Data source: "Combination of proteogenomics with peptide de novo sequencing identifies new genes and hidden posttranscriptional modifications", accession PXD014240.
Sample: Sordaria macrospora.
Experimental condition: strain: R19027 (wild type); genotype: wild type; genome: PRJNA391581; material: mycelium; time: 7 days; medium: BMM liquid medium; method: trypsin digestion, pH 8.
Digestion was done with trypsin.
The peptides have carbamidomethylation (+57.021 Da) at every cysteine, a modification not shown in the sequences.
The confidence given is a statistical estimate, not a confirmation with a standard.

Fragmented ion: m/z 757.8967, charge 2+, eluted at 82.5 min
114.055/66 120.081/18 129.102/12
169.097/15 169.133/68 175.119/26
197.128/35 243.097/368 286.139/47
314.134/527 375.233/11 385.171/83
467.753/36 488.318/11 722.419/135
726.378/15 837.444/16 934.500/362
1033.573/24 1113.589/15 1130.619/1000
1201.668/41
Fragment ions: b1+ (114.055), immonium F (120.081), int AP (169.097), int PV-CO (169.133), y1+ (175.119), int PV (197.128), b2+ (243.097), a3+ (286.139), b3+ (314.134), y3+ (375.233), b4+ (385.171), y8++ (467.753), y4+ (488.318), y6+ (722.419), y7+ (837.444), y8+ (934.500), y9+ (1033.573), y10-NH3+ (1113.589), y10+ (1130.619)
Top candidate: [Acetyl]-AEAAPVPDSFITVR
Certainty: 0.99
Mods: acetylation on the N-terminus | Share of listed intensity explained: 98% | Bonds covered: 11 of 13 | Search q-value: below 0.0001 | Protein: N-acetyltransferase domain-containing protein (SMACR_04641, A0A8S8ZBM8) | Residues: 2-15 | Organism: Sordaria macrospora | Measured neutral mass: 1513.779 Da | Order not shown by the fragments: S9-F10, T12-V13